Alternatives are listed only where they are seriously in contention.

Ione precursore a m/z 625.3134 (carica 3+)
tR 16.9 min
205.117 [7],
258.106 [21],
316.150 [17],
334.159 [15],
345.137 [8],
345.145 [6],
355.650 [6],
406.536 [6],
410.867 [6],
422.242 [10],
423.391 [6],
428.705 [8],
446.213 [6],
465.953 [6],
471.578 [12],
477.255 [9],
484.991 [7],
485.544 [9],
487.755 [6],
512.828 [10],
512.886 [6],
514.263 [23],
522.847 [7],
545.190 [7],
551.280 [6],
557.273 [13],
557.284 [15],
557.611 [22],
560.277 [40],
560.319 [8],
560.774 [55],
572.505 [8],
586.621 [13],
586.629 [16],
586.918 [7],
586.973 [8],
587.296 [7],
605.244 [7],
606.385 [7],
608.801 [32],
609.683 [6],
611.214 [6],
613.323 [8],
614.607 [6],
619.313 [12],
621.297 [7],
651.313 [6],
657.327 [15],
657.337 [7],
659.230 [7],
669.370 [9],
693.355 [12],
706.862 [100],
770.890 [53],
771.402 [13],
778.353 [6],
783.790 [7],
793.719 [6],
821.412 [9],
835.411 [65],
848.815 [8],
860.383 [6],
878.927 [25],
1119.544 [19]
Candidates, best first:
1. AKVERADGYEPPVQESV	good, 90%
Modifications: none | Formula: C81H128N22O29 | Error: -1.8 ppm | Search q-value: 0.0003 | From protein: Small ribosomal subunit protein eS1 (Rps3a, P97351)
Explained peaks: 205.117 (y2); 334.159 (y3); 1119.544 (b10); 560.277 (b10^2); 608.801 (b11^2); 657.327 (b12^2); 706.862 (b13^2); 770.890 (b14^2); 835.411 (b15^2); 878.927 (b16^2); 316.150 (y3-H2O); 619.313 (precursor-H2O^3); 258.106 (int QE); 345.137 (int QES); 422.242 (int PPVQ); 551.280 (int PPVQE); 560.774 (b10^2 isotope)

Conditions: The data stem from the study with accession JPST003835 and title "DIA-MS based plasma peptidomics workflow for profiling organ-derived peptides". Species: Mus musculus. Endogenous peptide extraction from mouse plasma (6 µL equivalent) and organs (400 µg equivalent); timsTOF HT LC-MS with DDA and DIA acquisition; some liver DDA runs compare precursor charge ranges 1-5 and 2-5. Recorded for this sample: material: pancreas; extract: endogenous peptide extract. No protease was added before measurement. Source instrument: timsTOF HT.